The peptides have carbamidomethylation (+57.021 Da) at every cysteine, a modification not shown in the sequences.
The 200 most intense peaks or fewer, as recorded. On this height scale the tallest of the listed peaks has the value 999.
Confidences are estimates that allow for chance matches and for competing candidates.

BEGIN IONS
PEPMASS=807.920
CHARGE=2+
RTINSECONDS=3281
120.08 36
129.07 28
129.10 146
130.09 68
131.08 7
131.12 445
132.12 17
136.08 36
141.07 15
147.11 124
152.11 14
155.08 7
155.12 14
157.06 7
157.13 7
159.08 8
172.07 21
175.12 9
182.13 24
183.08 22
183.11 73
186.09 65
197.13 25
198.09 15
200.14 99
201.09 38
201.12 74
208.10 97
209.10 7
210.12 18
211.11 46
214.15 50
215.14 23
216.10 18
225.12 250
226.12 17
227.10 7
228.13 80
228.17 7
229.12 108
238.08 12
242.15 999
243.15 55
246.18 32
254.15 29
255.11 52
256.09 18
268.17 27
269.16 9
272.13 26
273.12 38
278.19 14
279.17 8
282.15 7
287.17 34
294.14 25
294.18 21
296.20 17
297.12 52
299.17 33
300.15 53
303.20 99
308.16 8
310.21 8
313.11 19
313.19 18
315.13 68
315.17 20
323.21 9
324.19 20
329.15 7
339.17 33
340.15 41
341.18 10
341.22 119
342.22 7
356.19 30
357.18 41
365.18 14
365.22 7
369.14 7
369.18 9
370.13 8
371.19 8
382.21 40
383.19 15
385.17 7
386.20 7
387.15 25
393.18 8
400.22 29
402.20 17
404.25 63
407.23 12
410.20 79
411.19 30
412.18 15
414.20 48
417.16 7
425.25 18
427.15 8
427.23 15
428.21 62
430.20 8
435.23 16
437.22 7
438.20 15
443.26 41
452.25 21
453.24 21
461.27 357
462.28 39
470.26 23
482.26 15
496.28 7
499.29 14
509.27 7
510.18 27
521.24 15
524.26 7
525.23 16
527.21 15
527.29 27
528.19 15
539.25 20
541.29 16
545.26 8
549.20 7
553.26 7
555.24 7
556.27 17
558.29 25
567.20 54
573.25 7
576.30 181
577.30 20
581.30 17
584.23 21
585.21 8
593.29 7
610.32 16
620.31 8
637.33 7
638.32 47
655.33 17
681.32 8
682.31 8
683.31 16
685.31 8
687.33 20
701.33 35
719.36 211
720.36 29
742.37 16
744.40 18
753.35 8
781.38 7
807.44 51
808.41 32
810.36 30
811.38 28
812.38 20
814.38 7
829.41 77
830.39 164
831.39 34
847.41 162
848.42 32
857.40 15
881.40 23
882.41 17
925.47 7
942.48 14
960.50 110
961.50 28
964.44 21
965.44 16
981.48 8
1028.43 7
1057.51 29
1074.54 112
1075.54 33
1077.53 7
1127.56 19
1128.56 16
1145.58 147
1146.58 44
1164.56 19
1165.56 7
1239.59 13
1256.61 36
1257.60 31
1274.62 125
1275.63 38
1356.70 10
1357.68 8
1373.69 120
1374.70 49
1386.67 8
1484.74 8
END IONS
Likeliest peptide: LQVEANIQE[Methyl]DGTGVK - 90%
Elemental formula: C68H115N19O26 | Monoisotopic mass: 1613.8261 Da | Bond coverage: 13 of 14 | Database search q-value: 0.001 | Residues whose order the peaks leave open: L1-Q2
Ions assigned: 129.10 (y1-H2O), 130.09 (y1-NH3), 131.08 (internal-GT-CO), 141.07 (internal-GT-H2O), 147.11 (y1), 159.08 (internal-GT), 183.08 (internal-EA-H2O), 186.09 (internal-AN), 198.09 (internal-GTG-H2O), 200.14 (internal-QV-CO), 201.09 (internal-EA), 201.12 (internal-VE-CO), 211.11 (internal-VE-H2O), 214.15 (a2), 216.10 (internal-GTG), 225.12 (b2-NH3), 228.13 (internal-QV), 228.17 (y2-H2O), 229.12 (internal-VE), 242.15 (b2), 243.15 (b2 M+1), 246.18 (y2), 272.13 (internal-QE[Methyl]), 282.15 (internal-VEA-H2O), 297.12 (internal-EAN-H2O), 299.17 (internal-ANI), 300.15 (internal-VEA), 303.20 (y3), 315.13 (internal-EAN), 315.17 (internal-GTGV), 323.21 (b3-H2O), 324.19 (b3-NH3), 339.17 (internal-QVE-H2O), 341.22 (b3), 342.22 (b3 M+1), 356.19 (internal-NIQ), 357.18 (internal-QVE), 369.14 (internal-QE[Methyl]D-H2O), 387.15 (internal-QE[Methyl]D), 404.25 (y4), 414.20 (internal-VEAN), 417.16 (internal-E[Methyl]DGT), 427.23 (internal-ANIQ), 428.21 (internal-QVEA), 443.26 (y5-H2O), 452.25 (b4-H2O), 461.27 (y5), 462.28 (y5 M+1), 470.26 (b4), 541.29 (b5), 558.29 (y6-H2O), 576.30 (y6), 577.30 (y6 M+1), 637.33 (b6-H2O), 638.32 (b6-NH3), 719.36 (y7), 720.36 (y7 M+1), 742.37 (y14-H2O 2+), 829.41 (y8-H2O), 830.39 (y8-NH3), 831.39 (y8-NH3 M+1), 847.41 (y8), 848.42 (y8 M+1), 942.48 (y9-H2O), 960.50 (y9), 961.50 (y9 M+1), 1057.51 (y10-NH3), 1074.54 (y10), 1075.54 (y10 M+1), 1127.56 (y11-H2O), 1128.56 (y11-H2O M+1), 1145.58 (y11), 1146.58 (y11 M+1), 1256.61 (y12-H2O), 1274.62 (y12), 1275.63 (y12 M+1), 1373.69 (y13), 1374.70 (y13 M+1)

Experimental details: enzyme=trypsin. Spectra from Q Exactive.